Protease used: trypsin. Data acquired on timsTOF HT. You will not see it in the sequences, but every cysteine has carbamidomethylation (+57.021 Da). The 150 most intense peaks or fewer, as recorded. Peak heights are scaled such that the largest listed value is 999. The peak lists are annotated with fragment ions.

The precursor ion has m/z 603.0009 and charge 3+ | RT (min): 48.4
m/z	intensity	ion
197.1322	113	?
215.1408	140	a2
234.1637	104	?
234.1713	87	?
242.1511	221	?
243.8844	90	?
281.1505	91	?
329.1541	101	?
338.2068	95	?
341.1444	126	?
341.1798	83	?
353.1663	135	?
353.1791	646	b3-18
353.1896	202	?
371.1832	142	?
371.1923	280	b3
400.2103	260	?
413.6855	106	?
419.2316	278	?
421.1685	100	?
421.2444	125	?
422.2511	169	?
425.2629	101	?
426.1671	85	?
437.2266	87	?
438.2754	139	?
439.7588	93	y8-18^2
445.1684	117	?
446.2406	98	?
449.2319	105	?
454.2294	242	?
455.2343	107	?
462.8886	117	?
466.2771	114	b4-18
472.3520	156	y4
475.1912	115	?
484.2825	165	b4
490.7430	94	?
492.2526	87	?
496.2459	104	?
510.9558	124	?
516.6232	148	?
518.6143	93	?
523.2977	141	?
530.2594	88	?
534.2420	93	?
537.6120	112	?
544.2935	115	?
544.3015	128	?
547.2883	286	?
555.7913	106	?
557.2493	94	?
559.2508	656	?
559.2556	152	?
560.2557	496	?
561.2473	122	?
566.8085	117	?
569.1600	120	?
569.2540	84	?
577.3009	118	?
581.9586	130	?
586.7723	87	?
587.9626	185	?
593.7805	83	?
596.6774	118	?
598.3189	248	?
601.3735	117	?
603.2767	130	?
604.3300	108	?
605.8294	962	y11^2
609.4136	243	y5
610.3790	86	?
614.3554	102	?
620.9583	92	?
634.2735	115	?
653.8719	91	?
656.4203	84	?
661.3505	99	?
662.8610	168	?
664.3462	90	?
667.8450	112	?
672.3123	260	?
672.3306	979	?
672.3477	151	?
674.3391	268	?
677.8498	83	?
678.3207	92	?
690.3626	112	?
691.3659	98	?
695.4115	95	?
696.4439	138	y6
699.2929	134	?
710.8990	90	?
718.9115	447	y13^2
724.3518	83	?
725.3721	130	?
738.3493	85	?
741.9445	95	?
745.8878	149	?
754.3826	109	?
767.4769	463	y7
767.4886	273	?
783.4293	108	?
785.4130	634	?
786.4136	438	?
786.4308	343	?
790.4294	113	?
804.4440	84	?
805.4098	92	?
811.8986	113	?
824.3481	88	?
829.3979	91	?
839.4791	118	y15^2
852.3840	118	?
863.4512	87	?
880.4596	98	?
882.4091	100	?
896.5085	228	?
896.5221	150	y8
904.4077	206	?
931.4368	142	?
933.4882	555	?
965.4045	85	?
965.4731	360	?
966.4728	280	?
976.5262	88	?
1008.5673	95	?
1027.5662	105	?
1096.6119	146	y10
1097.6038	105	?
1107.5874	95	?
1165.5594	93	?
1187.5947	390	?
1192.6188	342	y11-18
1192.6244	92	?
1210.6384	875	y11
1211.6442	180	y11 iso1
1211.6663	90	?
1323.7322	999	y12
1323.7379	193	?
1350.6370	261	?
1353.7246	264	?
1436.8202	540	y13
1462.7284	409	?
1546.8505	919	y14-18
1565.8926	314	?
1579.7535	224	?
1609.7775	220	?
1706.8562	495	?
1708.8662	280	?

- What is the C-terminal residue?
  It is lysine (K).

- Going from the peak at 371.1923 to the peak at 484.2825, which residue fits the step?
  The match is leucine or isoleucine (L/I): gap 113.0902, residue mass 113.0841.

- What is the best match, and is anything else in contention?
  ELQLINAEEASHLIVK (prob. 99%)

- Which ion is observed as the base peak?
  Ion: y12. m/z: 1323.7322. Corresponds to the last 12 residues (INAEEASHLIVK), charge 1+.

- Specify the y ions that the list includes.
  y4, y5, y6, y7, y8, y10, y11, y12, y13 and y15.